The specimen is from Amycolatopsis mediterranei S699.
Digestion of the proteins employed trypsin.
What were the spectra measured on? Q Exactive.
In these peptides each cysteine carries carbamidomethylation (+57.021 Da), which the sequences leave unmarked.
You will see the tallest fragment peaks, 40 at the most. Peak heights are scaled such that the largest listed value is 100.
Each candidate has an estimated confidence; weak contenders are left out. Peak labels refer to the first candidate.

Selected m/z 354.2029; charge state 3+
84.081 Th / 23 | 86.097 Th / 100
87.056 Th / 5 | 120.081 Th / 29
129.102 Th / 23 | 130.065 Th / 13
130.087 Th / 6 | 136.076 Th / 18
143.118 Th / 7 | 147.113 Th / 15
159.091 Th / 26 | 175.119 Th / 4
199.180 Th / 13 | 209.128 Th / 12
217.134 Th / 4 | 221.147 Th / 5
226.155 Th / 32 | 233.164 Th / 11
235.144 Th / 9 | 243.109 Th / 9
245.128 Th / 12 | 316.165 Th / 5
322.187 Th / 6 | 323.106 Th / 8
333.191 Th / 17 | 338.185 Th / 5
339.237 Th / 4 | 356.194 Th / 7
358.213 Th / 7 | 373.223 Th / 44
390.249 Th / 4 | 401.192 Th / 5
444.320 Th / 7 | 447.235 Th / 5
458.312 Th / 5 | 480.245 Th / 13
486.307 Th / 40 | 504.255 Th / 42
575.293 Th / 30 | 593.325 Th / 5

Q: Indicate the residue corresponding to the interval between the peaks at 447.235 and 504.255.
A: The spacing of 57.020 matches glycine (G), whose residue mass is 57.021.

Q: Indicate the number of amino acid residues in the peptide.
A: Residue count: 9.

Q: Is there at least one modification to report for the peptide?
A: No reportable modification.

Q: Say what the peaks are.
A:
* 147.113 = y1
* 333.191 = y2
* 447.235 = y3
* 504.255 = y4
* 575.293 = y5
* 226.155 = b2
* 373.223 = b3
* 486.307 = b4
* 129.102 = y1-18
* 130.087 = y1-17
* 316.165 = y2-17
* 209.128 = b2-17
* 356.194 = b3-17
* 235.144 = b4-17^2
* 458.312 = a4
* 217.134 = internal PF-28
* 243.109 = internal AGN
* 245.128 = internal PF
* 358.213 = internal PFI
* 84.081 = K-17 immonium
* 86.097 = L/I immonium
* 87.056 = N immonium
* 120.081 = F immonium
* 159.091 = W immonium

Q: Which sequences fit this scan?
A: KPFIAGNWK, 0.99

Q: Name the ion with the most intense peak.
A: The peak at m/z 86.097 is L/I immonium: the immonium ion of leucine or isoleucine.

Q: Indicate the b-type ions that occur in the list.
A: b2, b3 and b4.

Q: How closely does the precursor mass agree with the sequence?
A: The calculated value is m/z 354.2028, and the resulting error is +0.3 ppm.